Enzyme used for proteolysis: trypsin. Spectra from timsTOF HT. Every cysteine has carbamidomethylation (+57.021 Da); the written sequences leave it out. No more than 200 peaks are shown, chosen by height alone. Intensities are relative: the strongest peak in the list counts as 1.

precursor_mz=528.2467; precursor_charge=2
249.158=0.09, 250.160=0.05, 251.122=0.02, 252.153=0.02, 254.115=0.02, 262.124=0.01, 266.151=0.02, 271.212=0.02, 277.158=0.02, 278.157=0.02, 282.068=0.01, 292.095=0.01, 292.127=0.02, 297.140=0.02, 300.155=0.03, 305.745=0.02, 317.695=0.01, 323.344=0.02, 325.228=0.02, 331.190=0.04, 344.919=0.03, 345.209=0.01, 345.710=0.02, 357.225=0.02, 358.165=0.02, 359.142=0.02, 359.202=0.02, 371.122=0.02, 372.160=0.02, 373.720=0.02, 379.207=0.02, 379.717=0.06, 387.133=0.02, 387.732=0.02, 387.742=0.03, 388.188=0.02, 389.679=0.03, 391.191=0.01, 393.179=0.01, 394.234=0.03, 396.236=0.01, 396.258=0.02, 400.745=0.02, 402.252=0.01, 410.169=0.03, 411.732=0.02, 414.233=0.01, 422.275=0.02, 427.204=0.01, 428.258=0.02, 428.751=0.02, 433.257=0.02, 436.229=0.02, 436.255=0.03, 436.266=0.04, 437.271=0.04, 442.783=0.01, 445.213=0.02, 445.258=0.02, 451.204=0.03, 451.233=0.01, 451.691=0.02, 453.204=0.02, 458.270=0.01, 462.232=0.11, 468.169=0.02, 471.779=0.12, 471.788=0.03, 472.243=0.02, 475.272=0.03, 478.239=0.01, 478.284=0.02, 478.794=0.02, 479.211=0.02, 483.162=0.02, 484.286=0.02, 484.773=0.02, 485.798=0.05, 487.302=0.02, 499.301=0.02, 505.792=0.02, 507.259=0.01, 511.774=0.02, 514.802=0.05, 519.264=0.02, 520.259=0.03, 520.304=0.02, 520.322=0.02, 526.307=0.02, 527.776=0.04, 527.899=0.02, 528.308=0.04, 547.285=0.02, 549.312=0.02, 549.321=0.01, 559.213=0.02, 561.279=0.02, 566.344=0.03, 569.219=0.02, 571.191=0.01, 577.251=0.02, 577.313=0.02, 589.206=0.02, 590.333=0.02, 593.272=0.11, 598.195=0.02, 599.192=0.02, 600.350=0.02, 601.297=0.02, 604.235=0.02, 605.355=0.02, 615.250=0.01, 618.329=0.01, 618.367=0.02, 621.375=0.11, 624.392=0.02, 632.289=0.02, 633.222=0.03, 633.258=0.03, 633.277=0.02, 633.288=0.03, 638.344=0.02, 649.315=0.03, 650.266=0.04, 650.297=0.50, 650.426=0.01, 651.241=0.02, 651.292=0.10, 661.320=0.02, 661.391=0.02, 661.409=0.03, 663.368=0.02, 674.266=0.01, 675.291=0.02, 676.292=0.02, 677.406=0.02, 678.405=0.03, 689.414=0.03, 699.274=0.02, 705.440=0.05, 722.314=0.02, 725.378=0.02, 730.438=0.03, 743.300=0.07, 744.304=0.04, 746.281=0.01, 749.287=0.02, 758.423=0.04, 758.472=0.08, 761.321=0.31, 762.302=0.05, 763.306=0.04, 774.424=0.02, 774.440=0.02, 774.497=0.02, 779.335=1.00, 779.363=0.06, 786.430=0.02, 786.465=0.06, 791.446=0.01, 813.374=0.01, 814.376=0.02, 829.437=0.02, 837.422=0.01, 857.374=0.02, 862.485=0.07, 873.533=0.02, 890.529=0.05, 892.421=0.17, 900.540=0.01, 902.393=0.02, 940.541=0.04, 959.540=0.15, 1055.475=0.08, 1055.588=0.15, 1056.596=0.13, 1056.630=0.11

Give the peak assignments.
249.16 [a2], 277.16 [b2], 297.14 [y5(2+)], 300.16 [int LEG], 388.19 [b3-H2O], 445.21 [b4-H2O], 462.23 [y4], 593.27 [y5], 632.29 [y6-H2O], 650.30 [y6], 761.32 [y7-H2O], 779.34 [y7], 892.42 [y8]

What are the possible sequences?
YLEGMSNNK
Confidence: almost certain, 99%

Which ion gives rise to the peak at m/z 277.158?
m/z 277.158: b2, the first 2 residues (YL), charge 1+.

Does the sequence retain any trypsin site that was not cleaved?
Zero missed sites.

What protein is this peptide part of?
T9SS C-terminal target domain-containing protein (D1632_11065, A0A3M7LF51), residues 392 to 400 (other genes whose proteins hold it: 1).

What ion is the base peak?
The m/z 779.335 peak is y7, meaning the last 7 residues (EGMSNNK), charge 1+.